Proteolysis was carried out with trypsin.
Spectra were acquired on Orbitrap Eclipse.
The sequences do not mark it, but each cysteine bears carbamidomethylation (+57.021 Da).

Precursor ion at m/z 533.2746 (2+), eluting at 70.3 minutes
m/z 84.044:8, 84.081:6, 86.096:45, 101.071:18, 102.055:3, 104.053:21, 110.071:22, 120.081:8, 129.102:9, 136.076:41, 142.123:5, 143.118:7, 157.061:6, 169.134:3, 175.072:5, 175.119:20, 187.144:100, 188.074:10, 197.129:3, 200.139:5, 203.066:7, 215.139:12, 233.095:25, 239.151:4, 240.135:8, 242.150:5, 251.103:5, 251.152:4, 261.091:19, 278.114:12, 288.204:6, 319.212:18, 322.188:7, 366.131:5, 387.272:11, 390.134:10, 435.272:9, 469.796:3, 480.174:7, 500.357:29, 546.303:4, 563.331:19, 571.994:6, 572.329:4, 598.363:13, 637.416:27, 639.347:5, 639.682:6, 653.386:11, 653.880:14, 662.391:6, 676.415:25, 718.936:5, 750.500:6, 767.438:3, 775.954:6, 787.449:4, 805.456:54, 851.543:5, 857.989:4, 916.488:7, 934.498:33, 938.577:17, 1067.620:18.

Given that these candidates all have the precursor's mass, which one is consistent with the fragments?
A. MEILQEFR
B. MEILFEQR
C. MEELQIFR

The answer is C. Matched fragment ions of the b and y series: 5 for A, 4 for B and 9 for C.

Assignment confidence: near certain, 99%
Matched peaks: 805.456 is y6; 86.096 is imm(L/I); 934.498 is y7; 676.415 is y5; 233.095 is a2; 104.053 is imm(M); 175.119 is y1; 261.091 is b2; 563.331 is y4; 101.071 is imm(Q); 390.134 is b3; 435.272 is y3; 120.081 is imm(F); 84.044 is imm(E-H2O); 916.488 is y7-H2O; 322.188 is y2; 546.303 is y4-NH3; 787.449 is y6-H2O; 102.055 is imm(E)